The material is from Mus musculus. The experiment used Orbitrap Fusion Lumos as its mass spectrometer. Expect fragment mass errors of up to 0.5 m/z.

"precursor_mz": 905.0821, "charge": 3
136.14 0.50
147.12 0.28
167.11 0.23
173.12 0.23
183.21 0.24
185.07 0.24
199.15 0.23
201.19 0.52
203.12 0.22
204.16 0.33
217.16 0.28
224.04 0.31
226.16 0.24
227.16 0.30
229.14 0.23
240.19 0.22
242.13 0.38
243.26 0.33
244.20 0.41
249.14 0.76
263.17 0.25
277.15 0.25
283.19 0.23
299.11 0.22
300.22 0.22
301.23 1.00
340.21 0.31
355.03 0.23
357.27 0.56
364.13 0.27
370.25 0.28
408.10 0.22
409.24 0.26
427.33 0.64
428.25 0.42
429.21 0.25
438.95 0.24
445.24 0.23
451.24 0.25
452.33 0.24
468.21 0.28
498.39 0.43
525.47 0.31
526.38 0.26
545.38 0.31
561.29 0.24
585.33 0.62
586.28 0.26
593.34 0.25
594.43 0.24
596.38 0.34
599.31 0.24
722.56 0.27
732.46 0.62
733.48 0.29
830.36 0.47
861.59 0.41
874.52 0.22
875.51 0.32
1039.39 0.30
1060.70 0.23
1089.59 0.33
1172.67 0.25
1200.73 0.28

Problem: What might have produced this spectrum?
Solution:
  LYTTDQSTFDILQDLEFSAGS(+79.97)PGK (almost certain, 99%)

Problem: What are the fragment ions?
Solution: imm Y 136.14, y1 147.12, y2 204.16, b4^2+ 240.19, a2 249.14, y5^2+ 263.17, b2 277.15, y3-H2O 283.19, y3 301.23, y4-H3PO4 370.25, y5-H3PO4 427.33, y4-NH3 451.24, y4 468.21, y6-H3PO4 498.39, y11-H3PO4^2+ 545.38, y7-H3PO4 585.33, y7-H3PO4 isotope 586.28, y6 596.38, y14-H3PO4^2+ or b6 722.56, y8-H3PO4 732.46, y8-H3PO4 isotope 733.48, y8 830.36, y19^2+ 1060.70, y11-H3PO4 1089.59, b10 1172.67